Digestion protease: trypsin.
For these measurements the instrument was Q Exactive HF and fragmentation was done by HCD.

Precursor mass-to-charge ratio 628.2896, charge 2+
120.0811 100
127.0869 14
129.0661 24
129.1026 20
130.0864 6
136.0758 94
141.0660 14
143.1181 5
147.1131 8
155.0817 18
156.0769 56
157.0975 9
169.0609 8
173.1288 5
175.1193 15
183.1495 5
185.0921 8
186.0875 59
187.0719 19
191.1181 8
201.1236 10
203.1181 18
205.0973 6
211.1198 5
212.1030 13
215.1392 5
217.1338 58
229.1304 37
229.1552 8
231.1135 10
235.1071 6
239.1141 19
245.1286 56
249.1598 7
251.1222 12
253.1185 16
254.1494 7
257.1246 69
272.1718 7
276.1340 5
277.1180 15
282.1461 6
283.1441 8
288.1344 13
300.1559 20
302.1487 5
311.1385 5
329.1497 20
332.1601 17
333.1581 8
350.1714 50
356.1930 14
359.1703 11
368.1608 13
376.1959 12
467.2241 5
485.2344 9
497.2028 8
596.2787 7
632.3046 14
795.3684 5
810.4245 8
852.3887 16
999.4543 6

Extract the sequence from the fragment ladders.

Given a precursor m/z of 628.2896 and a charge of 2+, the neutral mass equals 1254.565 Da.

y fragments, read from the C-terminus, starting with one water and one proton (19.018):
y1 156.0769: +137.0591 = H
y3 356.1930: +200.1161 = a gap that fits L/I + S, or T + V (order open)
y4 485.2344: +129.0414 = E
y5 632.3046: +147.0702 = F
y6 795.3684: +163.0638 = Y
y7 852.3887: +57.0203 = G
From the final y ion to the full peptide (MH+): 403.18 = residues not identified by this step

b ladder from the N-terminus, baseline proton = 1.007:
b 129.0661: +128.0588 = a gap that fits Q, or A + G (order open)
b 186.0875: +57.0214 = G
b 257.1246: +71.0371 = A
b 999.4543: +742.3297 = residues not identified by this step
MH+ minus water minus the last b ion: 238.11 = a gap that fits H + T (order open)

Between the cleavages of b 257.1246 and y 852.3887, by the precursor mass: 147.07 = F
Between the cleavages of b 999.4543 and y 356.1930, by the precursor mass: 99.07 = V
Between the cleavages of b 999.4543 and y 156.0769, by the precursor mass: 101.05 = T

Combined: (128.0588 Da)GAFGYFEVTH. These steps give only the mass of each gap.

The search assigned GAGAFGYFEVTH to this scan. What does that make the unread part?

- GA: calculated 128.059, observed 128.0588
Its calculated mass is 1254.567 Da, and the precursor gives 1254.565.

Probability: 0.99
Marked peaks:
  156.0769 y1
  356.1930 y3
  485.2344 y4
  632.3046 y5
  795.3684 y6
  852.3887 y7
  129.0661 b2
  186.0875 b3
  257.1246 b4
  999.4543 b10
  467.2241 y4-H2O
  239.1141 b4-H2O
  229.1304 a4
  173.1288 internal-VT-CO
  201.1236 internal-VT
  205.0973 internal-FG
  276.1340 internal-GAF
  277.1180 internal-FE
  283.1441 internal-YF-CO
  311.1385 internal-YF
  333.1581 internal-GAFG
  368.1608 internal-FGY
  497.2028 internal-GYFE
  120.0811 imm. F
  136.0758 imm. Y